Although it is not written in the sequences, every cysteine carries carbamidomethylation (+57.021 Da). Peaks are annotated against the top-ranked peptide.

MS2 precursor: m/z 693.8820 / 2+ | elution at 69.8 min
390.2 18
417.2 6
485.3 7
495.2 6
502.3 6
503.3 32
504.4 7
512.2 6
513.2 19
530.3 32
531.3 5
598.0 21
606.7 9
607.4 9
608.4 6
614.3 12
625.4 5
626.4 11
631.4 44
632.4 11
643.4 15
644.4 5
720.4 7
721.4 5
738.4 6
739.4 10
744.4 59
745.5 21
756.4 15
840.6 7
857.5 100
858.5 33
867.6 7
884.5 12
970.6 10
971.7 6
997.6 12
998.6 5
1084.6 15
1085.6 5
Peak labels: 390.2 -> y_3, 503.3 -> y_4, 631.4 -> y_5, 744.4 -> y_6, 857.5 -> y_7, 970.6 -> y_8, 1084.6 -> y_9, 606.7 -> y_10++, 417.2 -> b_4, 530.3 -> b_5, 643.4 -> b_6, 756.4 -> b_7, 884.5 -> b_8, 997.6 -> b_9, 485.3 -> y_4-H2O, 614.3 -> y_5-NH3, 840.6 -> y_7-NH3, 598.0 -> y_10-H2O++, 512.2 -> b_5-H2O, 513.2 -> b_5-NH3, 625.4 -> b_6-H2O, 626.4 -> b_6-NH3, 738.4 -> b_7-H2O, 739.4 -> b_7-NH3, 867.6 -> b_8-NH3, 502.3 -> a_5, 504.4 -> y_4 isotope, 531.3 -> b_5 isotope, 632.4 -> y_5 isotope, 644.4 -> b_6 isotope, 745.5 -> y_6 isotope, 858.5 -> y_7 isotope, 971.7 -> y_8 isotope, 998.6 -> b_9 isotope, 1085.6 -> y_9 isotope
Top candidate: SSQNILLQLNEK (confidence 0.99)
PTMs: none; Elemental formula: C59H103N17O21; Mass error: -1.4 ppm; Bond coverage: 8 of 11; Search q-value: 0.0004; Source protein: DNA 3'-5' helicase (pcrA, Q600N7); Position in protein: 18-29; Protein's organism: Mesomycoplasma hyopneumoniae; Measured neutral mass: 1385.749 Da

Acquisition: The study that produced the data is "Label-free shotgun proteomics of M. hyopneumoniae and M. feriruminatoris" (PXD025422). The study covers Mesomycoplasma hyopneumoniae 232 and Mycoplasma feriruminatoris. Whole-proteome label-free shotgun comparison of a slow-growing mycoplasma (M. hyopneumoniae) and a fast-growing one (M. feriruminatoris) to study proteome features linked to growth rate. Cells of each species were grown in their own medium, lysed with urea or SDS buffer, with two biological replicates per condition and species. Sample details: strain: 232; material: cells; medium: Hayflick medium without glucose with 0.5% sodium pyruvate; time: 48 h growth. The protein sample was treated with trypsin for digestion. Acquisition details: instrument LTQ Orbitrap Velos, fragmentation CID. The fragment scans are low resolution (about ±0.5 m/z).